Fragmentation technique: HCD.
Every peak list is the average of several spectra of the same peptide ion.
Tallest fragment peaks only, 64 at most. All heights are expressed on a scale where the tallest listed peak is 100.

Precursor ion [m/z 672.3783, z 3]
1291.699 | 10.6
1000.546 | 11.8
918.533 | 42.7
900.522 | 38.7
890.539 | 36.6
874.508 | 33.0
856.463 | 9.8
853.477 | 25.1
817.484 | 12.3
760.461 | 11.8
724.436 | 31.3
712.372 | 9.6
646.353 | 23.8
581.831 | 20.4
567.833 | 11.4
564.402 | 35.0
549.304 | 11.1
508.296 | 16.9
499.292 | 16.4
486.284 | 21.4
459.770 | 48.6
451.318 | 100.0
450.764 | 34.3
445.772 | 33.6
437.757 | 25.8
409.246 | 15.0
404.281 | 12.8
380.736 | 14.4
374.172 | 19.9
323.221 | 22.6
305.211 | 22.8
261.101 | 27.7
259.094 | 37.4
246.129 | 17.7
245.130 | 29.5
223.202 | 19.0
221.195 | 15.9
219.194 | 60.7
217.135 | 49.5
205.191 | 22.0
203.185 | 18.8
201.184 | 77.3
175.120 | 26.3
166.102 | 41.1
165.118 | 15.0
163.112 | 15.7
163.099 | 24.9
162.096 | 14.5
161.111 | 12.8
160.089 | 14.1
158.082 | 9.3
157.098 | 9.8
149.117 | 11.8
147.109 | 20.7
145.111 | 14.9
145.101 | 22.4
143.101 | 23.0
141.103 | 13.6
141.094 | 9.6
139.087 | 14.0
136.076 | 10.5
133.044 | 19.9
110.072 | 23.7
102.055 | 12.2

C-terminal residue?
It is lysine (K).

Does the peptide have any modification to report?
Yes, list an iTRAQ 8-plex tag on the N-terminus, carbamidomethylation on C10 and an iTRAQ 8-plex tag on K12.

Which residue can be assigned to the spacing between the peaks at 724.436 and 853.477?
The observed gap, 129.041, agrees with the residue mass of glutamate (E), 129.043.

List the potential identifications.
(+304.21)-RAVEGTPFEC(+57.02)LK(+304.21) (confidence 99%)

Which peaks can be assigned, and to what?
102.055,Imm-E
133.044,Imm-C(cam)
305.211,tag ion
374.172,internal PFE
380.736,b(4)++
409.246,b(5)++
450.764,b(6)-H2O++
451.318,y(1)
459.770,b(6)++
499.292,b(7)-H2O++
508.296,b(7)++
549.304,y(6)++
564.402,y(2)
581.831,b(8)++
646.353,b(9)++
724.436,y(3)
760.461,b(4)
817.484,b(5)
853.477,y(4)
890.539,a(6)
900.522,b(6)-H2O
918.533,b(6)
1000.546,y(5)
1291.699,b(9)

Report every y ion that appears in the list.
y1, y2, y3, y4, y5 and y6.